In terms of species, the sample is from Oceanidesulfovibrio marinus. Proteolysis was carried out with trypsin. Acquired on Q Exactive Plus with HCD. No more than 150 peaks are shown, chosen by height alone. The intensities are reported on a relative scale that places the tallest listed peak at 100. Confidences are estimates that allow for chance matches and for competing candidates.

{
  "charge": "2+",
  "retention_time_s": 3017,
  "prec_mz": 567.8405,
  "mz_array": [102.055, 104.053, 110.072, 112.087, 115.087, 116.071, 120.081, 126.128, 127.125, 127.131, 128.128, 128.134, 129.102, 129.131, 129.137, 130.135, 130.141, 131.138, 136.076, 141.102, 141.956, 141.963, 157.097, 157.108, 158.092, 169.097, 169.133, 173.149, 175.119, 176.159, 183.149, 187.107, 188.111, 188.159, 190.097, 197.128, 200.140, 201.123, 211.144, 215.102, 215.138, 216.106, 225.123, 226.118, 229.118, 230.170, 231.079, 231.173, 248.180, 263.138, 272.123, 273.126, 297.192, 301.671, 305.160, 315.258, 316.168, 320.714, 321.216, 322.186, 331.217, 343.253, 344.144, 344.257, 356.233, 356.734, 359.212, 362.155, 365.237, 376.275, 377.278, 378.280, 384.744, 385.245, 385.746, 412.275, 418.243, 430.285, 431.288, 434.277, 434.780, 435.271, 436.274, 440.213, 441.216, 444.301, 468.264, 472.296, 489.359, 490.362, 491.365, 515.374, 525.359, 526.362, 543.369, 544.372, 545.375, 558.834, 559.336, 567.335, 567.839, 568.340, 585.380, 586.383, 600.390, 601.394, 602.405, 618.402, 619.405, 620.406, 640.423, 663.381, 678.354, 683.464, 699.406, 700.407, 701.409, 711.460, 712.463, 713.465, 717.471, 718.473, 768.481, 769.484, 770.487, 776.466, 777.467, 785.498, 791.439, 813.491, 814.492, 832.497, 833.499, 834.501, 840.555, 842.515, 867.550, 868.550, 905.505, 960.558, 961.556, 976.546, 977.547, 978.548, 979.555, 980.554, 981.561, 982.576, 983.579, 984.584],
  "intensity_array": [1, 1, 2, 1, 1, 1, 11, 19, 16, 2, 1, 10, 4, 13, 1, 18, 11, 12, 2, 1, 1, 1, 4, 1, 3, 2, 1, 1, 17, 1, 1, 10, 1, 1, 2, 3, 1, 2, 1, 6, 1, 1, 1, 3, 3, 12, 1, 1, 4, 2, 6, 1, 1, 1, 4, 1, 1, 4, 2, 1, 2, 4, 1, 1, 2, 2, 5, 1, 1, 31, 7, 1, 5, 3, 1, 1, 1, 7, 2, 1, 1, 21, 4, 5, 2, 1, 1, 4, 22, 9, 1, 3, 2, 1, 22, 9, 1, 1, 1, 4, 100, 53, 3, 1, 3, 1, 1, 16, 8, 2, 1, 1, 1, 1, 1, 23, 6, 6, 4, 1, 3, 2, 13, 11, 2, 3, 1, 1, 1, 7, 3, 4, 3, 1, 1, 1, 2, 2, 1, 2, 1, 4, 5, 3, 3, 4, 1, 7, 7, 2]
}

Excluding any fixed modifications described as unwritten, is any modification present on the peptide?
Yes, specifically a TMT 6/10/11-plex tag on the N-terminus.

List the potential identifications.
[+229.1629]-EIIDLFR
Confidence: almost certain

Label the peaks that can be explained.
- 102.055: imm(E)
- 112.087: imm(R-NH3)
- 120.081: imm(F)
- 126.128: reporter
- 127.125: reporter
- 127.131: reporter
- 128.128: reporter
- 128.134: reporter
- 129.131: reporter
- 129.137: reporter
- 130.135: reporter
- 130.141: reporter
- 131.138: reporter
- 157.108: y1-H2O
- 158.092: y1-NH3
- 175.119: y1
- 230.170: cleaved tag
- 231.173: cleaved tag 13C
- 305.160: y2-NH3
- 322.186: y2
- 331.217: a1
- 359.212: b1
- 418.243: y3-NH3
- 435.271: y3
- 436.274: y3 13C
- 444.301: a2
- 472.296: b2
- 558.834: precursor-H2O 2+
- 559.336: precursor-H2O 2+ 13C
- 567.839: precursor 2+
- 568.340: precursor 2+ 13C
- 585.380: b3
- 586.383: b3 13C
- 663.381: y5
- 700.407: b4
- 701.409: b4 13C
- 776.466: y6
- 777.467: y6 13C
- 785.498: a5
- 813.491: b5
- 814.492: b5 13C
- 960.558: b6
- 961.556: b6 13C
Further peaks fit a co-eluting peptide: [+229.1629]-LSLPAGVDVEIK[+229.1629], 3+, precursor 567.02. Ions: y1 376.275, b2 430.285, y2 489.359, b3 543.369, y3 618.402, b4 640.423, b5 711.460, y4 717.471, b6 768.481, y5 832.497, b7 867.550, b8 982.576